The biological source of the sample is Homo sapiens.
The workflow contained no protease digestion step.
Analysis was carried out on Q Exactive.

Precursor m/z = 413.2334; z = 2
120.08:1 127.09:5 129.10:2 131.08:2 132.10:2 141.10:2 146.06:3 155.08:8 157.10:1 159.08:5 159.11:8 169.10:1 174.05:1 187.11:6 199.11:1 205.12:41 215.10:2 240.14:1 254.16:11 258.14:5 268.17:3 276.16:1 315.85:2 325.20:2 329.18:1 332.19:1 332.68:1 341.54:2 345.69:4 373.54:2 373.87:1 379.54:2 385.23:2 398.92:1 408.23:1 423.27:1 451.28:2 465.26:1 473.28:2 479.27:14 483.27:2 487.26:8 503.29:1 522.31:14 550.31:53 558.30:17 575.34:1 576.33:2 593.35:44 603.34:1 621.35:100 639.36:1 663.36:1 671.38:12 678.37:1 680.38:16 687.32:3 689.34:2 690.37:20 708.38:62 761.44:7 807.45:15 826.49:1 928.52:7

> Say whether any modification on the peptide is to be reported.
No modification to report.

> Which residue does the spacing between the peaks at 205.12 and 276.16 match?
The separation is 71.04, consistent with alanine (A) at residue mass 71.04.

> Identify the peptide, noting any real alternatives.
RPGPAAASV, confident

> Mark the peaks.
y2 205.12, y3 276.16, b2 254.16, b5 479.27, b5++ 240.14, b6 550.31, b7 621.35, b8 708.38, y2-H2O 187.11, y3-H2O 258.14, y4-H2O 329.18, b7-H2O 603.34, b8-H2O 690.37, b8-H2O++ 345.69, a6 522.31, a7 593.35, a8 680.38, PG-CO internal 127.09, AS-CO internal 131.08, PA-CO internal 141.10, PG internal 155.08, AS internal 159.08, PA internal 169.10

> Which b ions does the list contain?
b2, b5, b6, b7 and b8.